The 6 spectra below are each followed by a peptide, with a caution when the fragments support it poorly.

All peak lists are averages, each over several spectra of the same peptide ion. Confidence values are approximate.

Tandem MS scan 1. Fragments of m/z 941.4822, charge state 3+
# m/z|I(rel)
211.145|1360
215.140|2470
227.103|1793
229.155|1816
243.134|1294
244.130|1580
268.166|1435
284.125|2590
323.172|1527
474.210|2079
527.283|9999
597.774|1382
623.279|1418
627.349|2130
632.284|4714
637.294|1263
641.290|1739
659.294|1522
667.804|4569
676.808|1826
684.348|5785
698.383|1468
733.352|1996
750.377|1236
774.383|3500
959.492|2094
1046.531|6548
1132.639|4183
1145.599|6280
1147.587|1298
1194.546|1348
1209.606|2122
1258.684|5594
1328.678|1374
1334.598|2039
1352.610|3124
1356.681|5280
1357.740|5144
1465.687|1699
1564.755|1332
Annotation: 627.349 [y5]; 698.383 [y6 +A]; 959.492 [y8 +NF]; 1046.531 [y9 +S]; 1145.599 [y10 +V]; 1258.684 [y11 +I]; 1357.740 [y12 +V]; 243.134 [b2 +EL]; 637.294 [b5 +EHQ]; 750.377 [b6 +L]; 1194.546 [b11]; 597.774 [b11^2+]; 641.290 [b12^2+ +S]; 1352.610 [b13 +A]; 676.808 [b13^2+]; 1465.687 [b14 +I]; 733.352 [b14^2+]; 1564.755 [b15 +V]; 632.284 [b12-H2O^2+]; 1334.598 [b13-H2O]; 667.804 [b13-H2O^2+]; 774.383 [b15-NH3^2+]; 215.140 [a2]
Best candidate: ELEHQLNDSGASAIVIVSNFAHTLEK (very strong, 99%)

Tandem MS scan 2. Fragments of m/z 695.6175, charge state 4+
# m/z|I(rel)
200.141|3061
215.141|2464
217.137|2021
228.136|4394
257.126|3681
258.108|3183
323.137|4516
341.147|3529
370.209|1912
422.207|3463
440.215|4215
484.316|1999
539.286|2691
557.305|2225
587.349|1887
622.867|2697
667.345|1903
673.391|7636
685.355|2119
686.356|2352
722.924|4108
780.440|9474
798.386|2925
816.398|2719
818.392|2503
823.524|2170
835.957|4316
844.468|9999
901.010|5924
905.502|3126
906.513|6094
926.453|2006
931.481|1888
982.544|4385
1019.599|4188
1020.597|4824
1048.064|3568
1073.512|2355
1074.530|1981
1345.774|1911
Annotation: 587.349 [y10^2+]; 622.867 [y11^2+ +A]; 1345.774 [y12 +T]; 673.391 [y12^2+]; 722.924 [y13^2+ +V]; 780.440 [y14^2+ +D]; 844.468 [y15^2+ +Q]; 901.010 [y16^2+ +L]; 982.544 [y17^2+ +Y]; 1048.064 [y18^2+ +M]; 258.108 [b3 +EGA]; 685.355 [b7]; 816.398 [b8 +M]; 835.957 [y15-NH3^2+]; 341.147 [b4-H2O]; 440.215 [b5-H2O]; 539.286 [b6-H2O]; 667.345 [b7-H2O]; 798.386 [b8-H2O]; 1074.530 [b10-H2O]; 200.141 [internal-VQ-CO]; 228.136 [internal-VQ]
Best candidate: EGATVVQMYLQDVTASMSRPVKQLK (strong, 90%)

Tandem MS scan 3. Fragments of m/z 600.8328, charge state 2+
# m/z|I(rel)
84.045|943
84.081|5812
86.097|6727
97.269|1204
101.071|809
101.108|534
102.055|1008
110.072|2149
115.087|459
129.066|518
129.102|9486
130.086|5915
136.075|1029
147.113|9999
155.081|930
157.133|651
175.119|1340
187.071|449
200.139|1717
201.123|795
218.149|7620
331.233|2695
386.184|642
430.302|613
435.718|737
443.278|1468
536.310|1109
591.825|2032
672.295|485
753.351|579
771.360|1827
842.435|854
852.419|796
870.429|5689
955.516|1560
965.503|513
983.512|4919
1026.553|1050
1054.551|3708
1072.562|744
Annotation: 147.113 [y1 +K]; 218.149 [y2 +A]; 331.233 [y3 +L]; 430.302 [y4 +V]; 443.278 [y8^2+]; 536.310 [y10^2+ +GE]; 187.071 [b2 +EG]; 672.295 [b6]; 771.360 [b7 +V]; 386.184 [b7^2+]; 870.429 [b8 +V]; 435.718 [b8^2+]; 983.512 [b9 +L]; 1054.551 [b10 +A]; 129.102 [y1-H2O]; 130.086 [y1-NH3]; 200.139 [y2-H2O]; 201.123 [y2-NH3]; 753.351 [b7-H2O]; 852.419 [b8-H2O]; 965.503 [b9-H2O]; 102.055 [a1]; 842.435 [a8]; 955.516 [a9]; 1026.553 [a10]; 591.825 [p-H2O^2+]; 84.045 [Imm-E-H2O]; 84.081 [Imm-K-NH3]; 86.097 [Imm-L/I]; 101.108 [Imm-K]
Best candidate: EGEAREVVLAK (very strong, 99%)

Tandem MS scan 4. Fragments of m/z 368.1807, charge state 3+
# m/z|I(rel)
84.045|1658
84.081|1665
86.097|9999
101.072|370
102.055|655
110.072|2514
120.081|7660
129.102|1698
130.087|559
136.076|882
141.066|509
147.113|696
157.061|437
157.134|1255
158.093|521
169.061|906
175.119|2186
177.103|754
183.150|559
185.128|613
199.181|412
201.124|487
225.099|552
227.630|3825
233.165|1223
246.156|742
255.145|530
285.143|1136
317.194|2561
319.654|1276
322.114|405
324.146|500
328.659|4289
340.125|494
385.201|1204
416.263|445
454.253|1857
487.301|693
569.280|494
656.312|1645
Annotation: 175.119 [y1 +R]; 246.156 [y2 +A]; 317.194 [y3 +A]; 454.253 [y4 +H]; 227.630 [y4^2+]; 569.280 [y5 +D]; 285.143 [y5^2+]; 656.312 [y6 +S]; 328.659 [y6^2+]; 385.201 [y7^2+ +I]; 158.093 [y1-NH3]; 319.654 [y6-H2O^2+]; 169.061 [b2-H2O]; 102.055 [a1]; 201.124 [internal-IS]; 322.114 [internal-SDH-H2O]; 340.125 [internal-SDH]; 84.045 [Imm-E-H2O]; 86.097 [Imm-L/I]; 110.072 [Imm-H]; 120.081 [Imm-F]
Best candidate: EGFISDHAAR (very strong, 99%)

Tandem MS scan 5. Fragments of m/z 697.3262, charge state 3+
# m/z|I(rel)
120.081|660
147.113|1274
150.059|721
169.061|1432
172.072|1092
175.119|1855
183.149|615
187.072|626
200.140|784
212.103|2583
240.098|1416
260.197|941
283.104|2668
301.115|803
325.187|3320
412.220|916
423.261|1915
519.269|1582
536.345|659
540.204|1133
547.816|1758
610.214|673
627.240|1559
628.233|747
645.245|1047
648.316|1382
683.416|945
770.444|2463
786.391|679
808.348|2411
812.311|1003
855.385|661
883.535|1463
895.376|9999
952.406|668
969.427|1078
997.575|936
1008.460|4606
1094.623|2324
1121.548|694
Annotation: 175.119 [y1 +R]; 895.376 [y7]; 1008.460 [y8 +I]; 1121.548 [y9 +I]; 645.245 [b6]; 855.385 [b8 +PL]; 969.427 [b9 +N]; 240.098 [b2-H2O]; 540.204 [b5-H2O]; 627.240 [b6-H2O]; 952.406 [b9-NH3]; 283.104 [internal-GNE-H2O]; 301.115 [internal-GNE]; 325.187 [internal-PLN]; 412.220 [internal-SPLN]; 628.233 [b6-H2O M+1]
Best candidate: EQGNESPLNIIAC(cam)ENM(ox)VR (strong, 90%)

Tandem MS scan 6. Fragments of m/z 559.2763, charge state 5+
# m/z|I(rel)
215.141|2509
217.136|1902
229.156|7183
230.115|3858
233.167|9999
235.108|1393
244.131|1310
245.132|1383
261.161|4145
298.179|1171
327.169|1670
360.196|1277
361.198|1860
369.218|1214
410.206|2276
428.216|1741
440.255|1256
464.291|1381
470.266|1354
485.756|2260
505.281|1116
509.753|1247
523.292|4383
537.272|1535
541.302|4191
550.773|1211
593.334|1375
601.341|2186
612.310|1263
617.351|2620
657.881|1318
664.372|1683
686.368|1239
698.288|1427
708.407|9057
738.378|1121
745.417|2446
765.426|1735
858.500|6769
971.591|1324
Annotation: 464.291 [y4]; 593.334 [y5 +E]; 664.372 [y6 +A]; 765.426 [y7 +T]; 698.288 [b7-H2O]
Best candidate: EAFSHSGLDFLNHLSKDETAEGFLK (weak, 60%)

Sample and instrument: This sample is of Escherichia coli origin. The spectra were recorded with HCD fragmentation.